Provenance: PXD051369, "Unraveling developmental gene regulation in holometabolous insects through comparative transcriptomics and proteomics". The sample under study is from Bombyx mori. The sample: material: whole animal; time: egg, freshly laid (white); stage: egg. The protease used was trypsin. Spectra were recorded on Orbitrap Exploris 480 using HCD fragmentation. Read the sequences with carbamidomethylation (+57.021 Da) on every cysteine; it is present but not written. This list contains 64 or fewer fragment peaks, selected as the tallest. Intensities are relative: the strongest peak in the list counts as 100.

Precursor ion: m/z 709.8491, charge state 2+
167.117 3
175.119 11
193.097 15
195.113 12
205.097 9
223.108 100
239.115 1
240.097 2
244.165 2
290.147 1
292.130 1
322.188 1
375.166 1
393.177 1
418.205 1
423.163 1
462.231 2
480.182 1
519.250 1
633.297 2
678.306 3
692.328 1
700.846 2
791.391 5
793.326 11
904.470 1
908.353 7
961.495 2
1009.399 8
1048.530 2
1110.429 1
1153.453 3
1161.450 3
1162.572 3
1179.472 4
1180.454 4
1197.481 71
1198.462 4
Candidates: {"QQNSGILTDATDR": "strong"}
PTMs: none; Elemental formula: C56H95N19O24; Calculated mass: 1417.6797 Da; Explained intensity: 12%; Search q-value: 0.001
Assignments:
167.117 3 none
175.119 11 y1
193.097 15 none
195.113 12 none
205.097 9 none
223.108 100 none
239.115 1 b2-H2O
240.097 2 b2-NH3
244.165 2 none
290.147 1 y2
292.130 1 none
322.188 1 none
375.166 1 none
393.177 1 none
418.205 1 none
423.163 1 none
462.231 2 y4
480.182 1 none
519.250 1 none
633.297 2 none
678.306 3 y6
692.328 1 none
700.846 2 parent-H2O(2+)
791.391 5 y7
793.326 11 none
904.470 1 y8
908.353 7 none
961.495 2 y9
1009.399 8 none
1048.530 2 y10
1110.429 1 none
1153.453 3 none
1161.450 3 none
1162.572 3 y11
1179.472 4 none
1180.454 4 none
1197.481 71 none
1198.462 4 none